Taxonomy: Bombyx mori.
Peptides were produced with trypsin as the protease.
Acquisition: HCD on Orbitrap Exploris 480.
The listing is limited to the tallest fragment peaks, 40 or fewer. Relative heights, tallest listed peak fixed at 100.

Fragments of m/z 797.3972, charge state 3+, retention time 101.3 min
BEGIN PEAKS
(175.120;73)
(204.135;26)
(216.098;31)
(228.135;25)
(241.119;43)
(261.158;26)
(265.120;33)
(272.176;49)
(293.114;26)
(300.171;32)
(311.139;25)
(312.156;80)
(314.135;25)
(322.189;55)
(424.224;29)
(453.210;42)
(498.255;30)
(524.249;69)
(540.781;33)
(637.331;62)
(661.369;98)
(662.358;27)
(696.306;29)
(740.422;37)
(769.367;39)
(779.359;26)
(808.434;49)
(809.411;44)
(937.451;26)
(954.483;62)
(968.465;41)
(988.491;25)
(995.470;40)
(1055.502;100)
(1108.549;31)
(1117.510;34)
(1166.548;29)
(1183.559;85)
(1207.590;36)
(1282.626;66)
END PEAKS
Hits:
  LWTTGH[Carbamidomethyl]QNIVQSC[Carbamidomethyl]FPLEFR [70%]
Measured neutral mass: 2389.170 Da
Fragment matches:
175.120	y(1)
322.189	y(2)
661.369	y(5)
808.434	y(6)
968.465	y(7)
1055.502	y(8)
1183.559	y(9)
1282.626	y(10)
300.171	b(2)
995.470	b(8)
1108.549	b(9)
1166.548	y(9)-NH3
272.176	a(2)
216.098	internal QS
228.135	internal NI